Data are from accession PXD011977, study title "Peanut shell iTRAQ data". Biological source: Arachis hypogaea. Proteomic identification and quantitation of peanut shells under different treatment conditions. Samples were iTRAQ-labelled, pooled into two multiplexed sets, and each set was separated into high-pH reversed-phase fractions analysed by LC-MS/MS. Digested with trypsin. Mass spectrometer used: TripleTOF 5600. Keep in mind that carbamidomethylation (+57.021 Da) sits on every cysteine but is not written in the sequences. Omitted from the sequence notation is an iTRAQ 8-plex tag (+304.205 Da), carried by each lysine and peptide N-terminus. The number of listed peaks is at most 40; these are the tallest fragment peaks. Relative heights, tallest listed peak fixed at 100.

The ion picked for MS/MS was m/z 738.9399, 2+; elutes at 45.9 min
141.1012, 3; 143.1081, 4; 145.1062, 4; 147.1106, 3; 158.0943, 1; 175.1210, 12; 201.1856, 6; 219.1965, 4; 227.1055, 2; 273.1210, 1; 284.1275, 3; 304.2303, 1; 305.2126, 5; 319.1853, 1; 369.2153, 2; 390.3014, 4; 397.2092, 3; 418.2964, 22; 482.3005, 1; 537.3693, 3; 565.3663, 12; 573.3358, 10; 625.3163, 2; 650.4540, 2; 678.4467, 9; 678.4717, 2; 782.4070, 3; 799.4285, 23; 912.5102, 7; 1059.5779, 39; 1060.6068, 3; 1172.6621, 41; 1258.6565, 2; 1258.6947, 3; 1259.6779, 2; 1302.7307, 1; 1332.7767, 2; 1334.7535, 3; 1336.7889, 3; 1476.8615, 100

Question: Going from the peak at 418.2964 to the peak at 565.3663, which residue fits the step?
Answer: Measured gap 147.0699 versus residue mass 147.0684: a match to phenylalanine (F).

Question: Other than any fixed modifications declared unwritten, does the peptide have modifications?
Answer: None.

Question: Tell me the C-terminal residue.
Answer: The residue is arginine (R).

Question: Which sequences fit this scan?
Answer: IFLPEGLLDR
ID confidence: 0.99

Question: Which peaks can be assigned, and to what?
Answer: 1476.8615 parent | 1059.5779 y9 | 799.4285 y7 | 418.2964 b1 | 565.3663 b2 | 175.1210 y1 | 573.3358 y5 | 678.4467 b3 | 912.5102 y8 | 305.2126 whole tag | 390.3014 a1 | 537.3693 a2 | 397.2092 internal LPEG | 782.4070 y7-NH3 | 625.3163 internal PEGLLD | 650.4540 a3 | 273.1210 y2-NH3 | 158.0943 y1-NH3

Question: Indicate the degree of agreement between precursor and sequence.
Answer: Using the theoretical m/z of 738.9400, one obtains an error of -0.2 ppm.

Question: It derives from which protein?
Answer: Uncharacterized protein (Ahy_B02g059909, A0A445AHJ0), residues 304 to 313; the same sequence is also encoded elsewhere (other genes: 6).

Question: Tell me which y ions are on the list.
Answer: y1, y5, y7, y8 and y9.